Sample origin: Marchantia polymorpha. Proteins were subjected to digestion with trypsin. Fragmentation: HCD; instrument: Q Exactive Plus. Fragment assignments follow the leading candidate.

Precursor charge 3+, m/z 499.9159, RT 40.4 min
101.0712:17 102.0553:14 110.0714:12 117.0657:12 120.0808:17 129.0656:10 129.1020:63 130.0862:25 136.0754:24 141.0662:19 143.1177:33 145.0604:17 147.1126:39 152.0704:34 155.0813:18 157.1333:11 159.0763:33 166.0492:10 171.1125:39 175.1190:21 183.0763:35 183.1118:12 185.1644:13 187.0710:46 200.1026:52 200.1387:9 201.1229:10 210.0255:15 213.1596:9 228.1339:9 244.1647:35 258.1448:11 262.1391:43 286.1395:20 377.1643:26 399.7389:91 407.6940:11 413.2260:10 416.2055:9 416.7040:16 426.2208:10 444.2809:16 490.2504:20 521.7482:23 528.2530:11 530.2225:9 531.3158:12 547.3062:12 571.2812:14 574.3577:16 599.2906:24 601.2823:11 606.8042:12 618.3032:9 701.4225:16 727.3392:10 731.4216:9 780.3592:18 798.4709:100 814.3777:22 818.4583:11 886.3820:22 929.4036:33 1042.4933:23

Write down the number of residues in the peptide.
Peptide length = 14 residues.

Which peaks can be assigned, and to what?
ion	m/z
y1 +R	175.1190
y3 +TH	413.2260
y4 +D	528.2530
y5 +A	599.2906
y6 +Q	727.3392
y7 +S	814.3777
y7(2+)	407.6940
y8 +D	929.4036
y9 +L	1042.4933
y9(2+)	521.7482
y10(2+) +V	571.2812
y11(2+) +A	606.8042
b2 +GE	187.0710
b3 +V	286.1395
a2	159.0763
a3	258.1448
immonium Q	101.0712
immonium E	102.0553
immonium H	110.0714

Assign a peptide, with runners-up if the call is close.
GEVAVLDSQADTHR, probability 99%

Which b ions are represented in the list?
b2 and b3.

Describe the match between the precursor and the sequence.
Against the calculated m/z of 499.9146, the error is +2.6 ppm.

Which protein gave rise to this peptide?
LsmAD domain-containing protein (Mp_7g15450, A0AAF6BZX9), residues 427 to 440 (not unique: other genes encoding it, 1).